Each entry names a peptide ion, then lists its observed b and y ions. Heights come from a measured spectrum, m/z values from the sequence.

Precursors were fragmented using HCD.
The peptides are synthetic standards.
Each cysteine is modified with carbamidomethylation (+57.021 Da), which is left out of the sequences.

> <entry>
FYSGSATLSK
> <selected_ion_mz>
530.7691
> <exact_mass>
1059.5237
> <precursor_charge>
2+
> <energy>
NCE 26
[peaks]
	147.1128 1% [y1]
	234.1448 3% [y2]
	311.1390 29% [b2]
	347.2289 2% [y3]
	375.7032 1% [y8++]
	398.1711 5% [b3]
	448.2766 1% [y4]
	457.2349 2% [y9++]
	519.3137 2% [y5]
	542.2245 1% [b5]
	606.3457 3% [y6]
	613.2617 1% [b6]
	663.3672 13% [y7]
	750.3992 100% [y8]
	827.3934 1% [b8]
	913.4625 9% [y9]

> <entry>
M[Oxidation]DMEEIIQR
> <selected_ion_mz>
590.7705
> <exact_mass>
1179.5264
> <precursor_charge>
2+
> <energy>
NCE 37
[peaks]
	175.1190 100% [y1]
	263.0696 71% [b2]
	303.1775 31% [y2]
	394.1101 26% [b3]
	416.2616 50% [y3]
	523.1527 4% [b4]
	529.3456 55% [y4]
	652.1953 3% [b5]
	658.3882 75% [y5]
	787.4308 90% [y6]
	918.4713 51% [y7]
	1033.4983 26% [y8]

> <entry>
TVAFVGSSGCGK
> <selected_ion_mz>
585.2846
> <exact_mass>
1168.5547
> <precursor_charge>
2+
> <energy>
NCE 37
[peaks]
	147.1128 4% [y1]
	201.1234 88% [b2]
	204.1343 14% [y2]
	272.1605 52% [b3]
	364.1649 23% [y3]
	419.2289 6% [b4]
	421.1864 31% [y4]
	508.2184 30% [y5]
	595.2504 23% [y6]
	652.2719 100% [y7]
	751.3403 53% [y8]
	898.4088 22% [y9]
	969.4459 38% [y10]

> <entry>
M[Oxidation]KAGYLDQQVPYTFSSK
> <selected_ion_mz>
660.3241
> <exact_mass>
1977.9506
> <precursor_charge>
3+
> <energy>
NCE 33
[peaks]
	147.1128 13% [y1]
	234.1448 2% [y2]
	276.1376 6% [b2]
	321.1768 12% [y3]
	347.1747 5% [b3]
	398.1889 8% [b7++]
	415.2082 23% [y7++]
	462.2182 10% [b8++]
	468.2453 10% [y4]
	526.2475 9% [b9++]
	567.2595 10% [b5]
	569.2930 20% [y5]
	575.7817 1% [b10++]
	680.3436 14% [b6]
	732.3563 12% [y6]
	795.3705 14% [b7]
	829.4091 100% [y7]
	923.4291 9% [b8]
	928.4775 12% [y8]
	1051.4877 7% [b9]

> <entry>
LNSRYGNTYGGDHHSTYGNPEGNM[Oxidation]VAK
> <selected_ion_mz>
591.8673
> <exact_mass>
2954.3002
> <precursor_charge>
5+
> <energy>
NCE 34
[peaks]
	147.1128 16% [y1]
	218.1499 16% [y2]
	228.1343 11% [b2]
	315.1663 1% [b3]
	317.2183 8% [y3]
	403.2012 2% [b7++]
	431.2104 100% [y8++]
	453.7250 8% [b8++]
	464.2537 5% [y4]
	471.2674 3% [b4]
	535.2567 4% [b9++]
	553.9135 1% [b15+++]
	563.7675 1% [b10++]
	578.2966 8% [y5]
	587.5960 3% [b16+++]
	598.2742 2% [y11++]
	635.3181 81% [y6]
	660.9576 6% [b18+++]
	683.9622 11% [y19+++]
	691.3522 3% [b6]
	698.9719 15% [b19+++]
	718.3211 2% [b13++]
	731.3229 3% [b20+++]
	764.3607 20% [y7]
	774.3370 2% [b21+++]
	786.8505 6% [b14++]
	793.3442 5% [b22+++]
	805.3951 13% [b7]
	830.3666 6% [b15++]
	831.3585 4% [b23+++]
	861.4135 16% [y8]
	880.8904 6% [b16++]
	906.4428 17% [b8]
	990.9328 10% [b18++]
	1047.9542 2% [b19++]
	1069.5061 2% [b9]
	1298.5760 4% [b12]
	1435.6349 2% [b13]

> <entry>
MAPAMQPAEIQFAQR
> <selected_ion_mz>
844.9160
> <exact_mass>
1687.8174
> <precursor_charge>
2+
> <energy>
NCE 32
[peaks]
	175.1190 5% [y1]
	203.0849 3% [b2]
	300.1376 14% [b3]
	303.1775 1% [y2]
	371.1747 6% [b4]
	374.2146 2% [y3]
	502.2152 3% [b5]
	521.2831 3% [y4]
	530.2827 4% [y9++]
	630.2738 2% [b6]
	649.3416 6% [y5]
	743.8772 8% [y13++]
	762.4257 7% [y6]
	891.4683 4% [y7]
	962.5054 5% [y8]
	1059.5582 100% [y9]
	1187.6167 16% [y10]
	1318.6572 12% [y11]
	1389.6943 5% [y12]
	1486.7471 4% [y13]

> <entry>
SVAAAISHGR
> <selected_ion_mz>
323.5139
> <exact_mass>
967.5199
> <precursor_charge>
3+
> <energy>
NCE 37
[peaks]
	175.1190 89% [y1]
	185.1033 9% [y3++]
	187.1077 16% [b2]
	228.6193 12% [y4++]
	232.1404 16% [y2]
	285.1613 7% [y5++]
	369.1993 18% [y3]
	369.2007 18% [b8++]
	456.2314 100% [y4]
	569.3154 28% [y5]
	640.3525 35% [y6]
	711.3896 5% [y7]

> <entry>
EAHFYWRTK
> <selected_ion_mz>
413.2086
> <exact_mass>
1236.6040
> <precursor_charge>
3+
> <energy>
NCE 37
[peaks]
	147.1128 16% [y1]
	201.0870 3% [b2]
	248.1605 16% [y2]
	295.6741 4% [y4++]
	338.1459 21% [b3]
	377.2057 9% [y5++]
	404.2616 47% [y3]
	450.7400 8% [y6++]
	485.2143 2% [b4]
	495.7327 3% [b7++]
	519.2694 8% [y7++]
	590.3409 100% [y4]
	753.4042 72% [y5]
	900.4727 40% [y6]